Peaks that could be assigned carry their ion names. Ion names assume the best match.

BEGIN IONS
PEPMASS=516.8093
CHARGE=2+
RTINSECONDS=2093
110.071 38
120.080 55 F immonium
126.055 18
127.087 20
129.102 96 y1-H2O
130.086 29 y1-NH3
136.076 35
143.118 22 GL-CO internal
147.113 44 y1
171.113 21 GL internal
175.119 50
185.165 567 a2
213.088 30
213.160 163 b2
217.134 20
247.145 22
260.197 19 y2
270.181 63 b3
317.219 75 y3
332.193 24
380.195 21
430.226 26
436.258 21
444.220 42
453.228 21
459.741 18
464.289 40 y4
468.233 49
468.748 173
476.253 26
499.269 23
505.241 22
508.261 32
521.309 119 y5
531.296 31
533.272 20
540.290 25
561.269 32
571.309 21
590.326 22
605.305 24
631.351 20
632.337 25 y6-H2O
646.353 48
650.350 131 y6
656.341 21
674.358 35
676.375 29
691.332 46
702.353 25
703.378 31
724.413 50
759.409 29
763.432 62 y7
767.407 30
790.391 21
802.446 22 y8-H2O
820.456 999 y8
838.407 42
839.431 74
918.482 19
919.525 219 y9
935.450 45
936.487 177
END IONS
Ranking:
* IVGLEGFGIK (almost certain)
Monoisotopic mass: 1031.6015 Da
Cleavages seen: 9 of 9
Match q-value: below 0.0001
Protein: Riboflavin biosynthesis protein RibBA (ribBA, B2UNE8)
Species: Akkermansia muciniphila
Precursor neutral mass: 1031.604 Da

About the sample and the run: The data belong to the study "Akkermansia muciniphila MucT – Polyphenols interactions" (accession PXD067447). Sample organism: Akkermansia muciniphila ATCC BAA-835. Sample details: strain: MucT (ATCC BAA-835); material: cells; medium: basal medium; treatment: vehicle control; time: 21 h. The peptides result from digestion with trypsin. Fragmentation was carried out by HCD, with Orbitrap Exploris 480 as the instrument.